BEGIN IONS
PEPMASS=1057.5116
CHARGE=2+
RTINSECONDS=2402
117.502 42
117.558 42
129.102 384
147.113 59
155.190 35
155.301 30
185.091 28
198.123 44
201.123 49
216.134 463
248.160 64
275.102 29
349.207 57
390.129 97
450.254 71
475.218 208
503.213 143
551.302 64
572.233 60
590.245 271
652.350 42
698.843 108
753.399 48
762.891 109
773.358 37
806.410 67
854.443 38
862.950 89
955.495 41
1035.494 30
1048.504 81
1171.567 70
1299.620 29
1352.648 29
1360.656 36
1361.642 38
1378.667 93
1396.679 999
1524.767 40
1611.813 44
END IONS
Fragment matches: {"147.11": "y1 +K", "248.16": "y2 +T", "349.21": "y3 +T", "450.25": "y4 +T", "551.30": "y5 +T", "652.35": "y6 +T", "753.40": "y7 +T", "854.44": "y8 +T", "955.50": "y9 +T", "1171.57": "y11 +DT", "1299.62": "y12 +Q", "1396.68": "y13 +P", "698.84": "y13++", "1524.77": "y14 +K", "762.89": "y14++", "1611.81": "y15 +S", "806.41": "y15++", "862.95": "y16++ +I", "275.10": "b2 +[Gln->pyro-Glu]-QY", "390.13": "b3 +D", "503.21": "b4 +I", "590.25": "b5 +S", "129.10": "y1-H2O", "1378.67": "y13-H2O", "572.23": "b5-H2O", "773.36": "b14-H2O++", "475.22": "a4", "1048.50": "precursor-H2O++", "198.12": "internal SK-H2O", "201.12": "internal IS", "216.13": "internal SK"}
Proposed sequence: [Gln->pyro-Glu]-QYDISKPQDTTTTTTTTTK 99%
Precursor mass error: +1.1 ppm
Bond coverage: 16 of 18
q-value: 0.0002
Measured neutral mass: 2113.009 Da
Residues whose order the peaks leave open: Q1-Y2, D9-T10

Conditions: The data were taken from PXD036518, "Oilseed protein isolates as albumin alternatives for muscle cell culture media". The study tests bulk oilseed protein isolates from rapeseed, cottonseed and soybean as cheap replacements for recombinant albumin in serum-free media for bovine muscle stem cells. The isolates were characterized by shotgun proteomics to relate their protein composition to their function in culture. Digestion protease: trypsin. Precursors were fragmented using HCD; instrument: Orbitrap Exploris 480.